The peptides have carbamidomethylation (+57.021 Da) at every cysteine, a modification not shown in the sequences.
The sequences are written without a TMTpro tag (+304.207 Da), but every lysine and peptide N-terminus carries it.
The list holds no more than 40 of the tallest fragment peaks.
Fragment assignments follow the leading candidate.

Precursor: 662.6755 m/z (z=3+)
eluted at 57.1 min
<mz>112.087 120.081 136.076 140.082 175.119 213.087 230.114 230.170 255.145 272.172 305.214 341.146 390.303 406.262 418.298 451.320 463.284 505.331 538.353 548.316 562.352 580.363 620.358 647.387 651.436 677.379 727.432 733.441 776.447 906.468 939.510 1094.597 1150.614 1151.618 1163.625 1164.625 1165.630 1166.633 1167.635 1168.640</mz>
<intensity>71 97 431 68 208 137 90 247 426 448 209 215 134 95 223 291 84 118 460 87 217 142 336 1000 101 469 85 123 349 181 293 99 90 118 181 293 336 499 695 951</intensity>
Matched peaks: y1 451.320; y2 580.363; y3 727.432; b2 463.284; b3 562.352; immonium F 120.081; immonium Y 136.076; intact tag 305.214
Suggested sequence: SAVSSCEAYFEK
ID confidence: 90%
Mods: only the fixed ones; Bonds covered: 5 of 11; Neutral mass: 1985.005 Da
Likely co-fragmented peptide: ISGDVYIPR, charge 2, m/z 662.38; its peaks: y1 175.119; y2 272.172; b2 505.331; y4 548.316; y5 647.387; b4 677.379; b5 776.447; y8 906.468; b6 939.510

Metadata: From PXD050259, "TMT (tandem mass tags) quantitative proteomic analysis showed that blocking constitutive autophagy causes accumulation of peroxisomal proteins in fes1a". Sample from Arabidopsis thaliana. The proteins had been digested by trypsin. Spectra were acquired by HCD fragmentation; the instrument was Q Exactive HF.